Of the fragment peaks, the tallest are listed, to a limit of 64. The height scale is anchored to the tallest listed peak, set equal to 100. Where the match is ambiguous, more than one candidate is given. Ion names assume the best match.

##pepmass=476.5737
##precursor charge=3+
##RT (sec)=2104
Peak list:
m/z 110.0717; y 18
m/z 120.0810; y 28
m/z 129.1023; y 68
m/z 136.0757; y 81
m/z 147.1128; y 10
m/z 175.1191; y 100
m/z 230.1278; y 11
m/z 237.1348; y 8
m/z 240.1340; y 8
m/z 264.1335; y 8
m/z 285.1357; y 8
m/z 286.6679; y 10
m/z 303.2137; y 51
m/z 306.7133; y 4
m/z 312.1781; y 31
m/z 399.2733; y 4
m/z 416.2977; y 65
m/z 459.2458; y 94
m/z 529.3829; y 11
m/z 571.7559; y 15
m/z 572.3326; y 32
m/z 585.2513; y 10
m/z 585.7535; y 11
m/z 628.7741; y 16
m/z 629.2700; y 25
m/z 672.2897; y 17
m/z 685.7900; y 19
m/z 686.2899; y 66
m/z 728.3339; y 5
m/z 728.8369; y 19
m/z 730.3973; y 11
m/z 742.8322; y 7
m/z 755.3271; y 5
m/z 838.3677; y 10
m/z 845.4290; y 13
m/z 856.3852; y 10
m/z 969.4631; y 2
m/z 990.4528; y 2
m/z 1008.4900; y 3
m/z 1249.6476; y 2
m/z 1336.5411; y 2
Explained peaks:
| m/z | ion |
|---|---|
| 110.0717 | imm H |
| 120.0810 | b2-H2O^2 |
| 136.0757 | imm Y |
| 175.1191 | y1 |
| 230.1278 | y3^2 |
| 240.1340 | b2-NH3 |
| 285.1357 | FH internal |
| 286.6679 | y4^2 |
| 312.1781 | y2 |
| 459.2458 | y3 |
| 572.3326 | y4 |
| 730.3973 | y6 |
| 755.3271 | b6 |
| 838.3677 | b7-H2O |
| 845.4290 | y7 |
| 856.3852 | b7 |
| 969.4631 | b8 |
| 1008.4900 | y8 |
Rank 1: KQYYDGTIFHR, probability 99%
PTMs: none | Formula: C66H94N18O18 | Calculated mass: 1426.6993 Da | Mass error: -0.1 ppm | Protein match: RING-type E3 ubiquitin-protein ligase PPIL2 (Ppil2, Q9D787) | Taxon: Mus musculus | Observed mass: 1426.699 Da

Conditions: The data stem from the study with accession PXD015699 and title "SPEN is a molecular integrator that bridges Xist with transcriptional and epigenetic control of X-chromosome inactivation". The specimen is from Mus musculus. The proteins underwent trypsin digestion. Run on Q Exactive HF-X, fragmented with HCD.